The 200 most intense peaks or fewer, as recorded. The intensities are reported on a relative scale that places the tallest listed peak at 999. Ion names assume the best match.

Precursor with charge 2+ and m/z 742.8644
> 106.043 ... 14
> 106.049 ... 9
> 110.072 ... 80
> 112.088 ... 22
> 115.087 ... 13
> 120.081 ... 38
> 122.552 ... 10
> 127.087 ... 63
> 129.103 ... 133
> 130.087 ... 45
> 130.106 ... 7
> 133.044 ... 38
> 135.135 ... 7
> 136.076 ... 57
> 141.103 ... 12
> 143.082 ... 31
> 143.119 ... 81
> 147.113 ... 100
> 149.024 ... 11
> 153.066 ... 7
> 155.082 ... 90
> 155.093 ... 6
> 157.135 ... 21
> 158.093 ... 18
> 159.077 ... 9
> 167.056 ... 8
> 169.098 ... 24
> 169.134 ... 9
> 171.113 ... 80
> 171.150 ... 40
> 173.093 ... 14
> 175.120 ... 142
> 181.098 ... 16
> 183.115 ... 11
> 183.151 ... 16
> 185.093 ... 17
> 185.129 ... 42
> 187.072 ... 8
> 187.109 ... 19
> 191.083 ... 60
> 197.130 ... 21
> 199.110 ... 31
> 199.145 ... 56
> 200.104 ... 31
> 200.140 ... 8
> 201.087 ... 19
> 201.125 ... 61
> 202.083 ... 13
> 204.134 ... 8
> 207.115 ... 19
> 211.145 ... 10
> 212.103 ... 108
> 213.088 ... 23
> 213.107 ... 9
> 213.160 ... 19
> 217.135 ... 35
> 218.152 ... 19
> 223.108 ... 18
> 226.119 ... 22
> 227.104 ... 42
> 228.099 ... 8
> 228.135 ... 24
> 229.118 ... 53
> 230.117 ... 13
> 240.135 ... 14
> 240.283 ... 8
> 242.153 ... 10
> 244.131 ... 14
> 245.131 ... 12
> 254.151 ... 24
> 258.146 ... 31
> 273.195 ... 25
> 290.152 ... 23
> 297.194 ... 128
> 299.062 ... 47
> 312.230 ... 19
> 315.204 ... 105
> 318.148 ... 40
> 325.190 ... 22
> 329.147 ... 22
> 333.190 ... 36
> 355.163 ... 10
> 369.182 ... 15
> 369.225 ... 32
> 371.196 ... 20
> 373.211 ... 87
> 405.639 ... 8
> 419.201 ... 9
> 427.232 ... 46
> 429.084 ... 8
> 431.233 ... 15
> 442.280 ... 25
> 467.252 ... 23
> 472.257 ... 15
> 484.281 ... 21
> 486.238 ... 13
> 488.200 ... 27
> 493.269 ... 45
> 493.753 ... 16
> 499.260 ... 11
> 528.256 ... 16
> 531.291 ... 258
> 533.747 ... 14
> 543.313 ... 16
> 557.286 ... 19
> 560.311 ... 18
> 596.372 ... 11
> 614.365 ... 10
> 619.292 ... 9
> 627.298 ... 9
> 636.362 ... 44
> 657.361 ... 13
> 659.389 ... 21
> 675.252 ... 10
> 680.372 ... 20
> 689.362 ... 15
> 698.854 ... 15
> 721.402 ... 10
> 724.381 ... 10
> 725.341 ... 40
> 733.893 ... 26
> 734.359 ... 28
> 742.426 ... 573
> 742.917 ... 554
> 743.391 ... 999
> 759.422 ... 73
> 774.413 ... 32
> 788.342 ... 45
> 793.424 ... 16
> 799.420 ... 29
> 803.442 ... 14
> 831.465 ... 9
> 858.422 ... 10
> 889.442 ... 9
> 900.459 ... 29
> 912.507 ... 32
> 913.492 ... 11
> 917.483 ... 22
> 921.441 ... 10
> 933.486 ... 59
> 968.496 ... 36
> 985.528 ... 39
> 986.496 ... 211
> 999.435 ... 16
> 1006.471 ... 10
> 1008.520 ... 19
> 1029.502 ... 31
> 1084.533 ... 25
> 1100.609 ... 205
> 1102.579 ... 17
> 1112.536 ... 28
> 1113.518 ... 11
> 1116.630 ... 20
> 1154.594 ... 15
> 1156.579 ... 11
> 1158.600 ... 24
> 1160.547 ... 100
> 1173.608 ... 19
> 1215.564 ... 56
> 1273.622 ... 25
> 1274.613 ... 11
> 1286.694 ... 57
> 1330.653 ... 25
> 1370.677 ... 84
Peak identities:
m/z 147.113: y1
m/z 373.211: y3
m/z 543.313: y5
m/z 680.372: y6
m/z 900.459: y8
m/z 1029.502: y9
m/z 1160.547: y10
m/z 1273.622: y11
m/z 1330.653: y12
m/z 155.082: b2
m/z 212.103: b3
m/z 325.190: b4
m/z 999.435: b10
m/z 1112.536: b11
m/z 129.103: y1-H2O
m/z 130.087: y1-NH3
m/z 258.146: y2-H2O
m/z 127.087: a2
m/z 297.194: a4
m/z 1084.533: a11
m/z 734.359: prec-NH3++
m/z 110.072: imm(H)
m/z 136.076: imm(Y)
m/z 130.106: y1-H2O iso1
m/z 213.107: b3 iso1
Candidate sequences:
1. GPGIMEGYHGLPEK (prob. 0.99)
Mods: none | Molecular formula: C66H101N17O20S | Calculated monoisotopic mass: 1483.7129 Da | Error: +0.9 ppm | Share of listed intensity explained: 18% | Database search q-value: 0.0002 | Organism: Streptomyces rimosus | Observed mass: 1483.714 Da

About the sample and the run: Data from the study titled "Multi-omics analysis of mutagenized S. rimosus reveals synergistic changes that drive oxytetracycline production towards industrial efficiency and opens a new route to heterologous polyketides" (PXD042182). Sample from Streptomyces rimosus subsp. rimosus. Recorded for this sample: material: cells. The peptides come from proteins digested with trypsin. Note that the instrument was Q Exactive HF. Where isotope peaks gave a fragment's charge, it was converted to its singly charged m/z.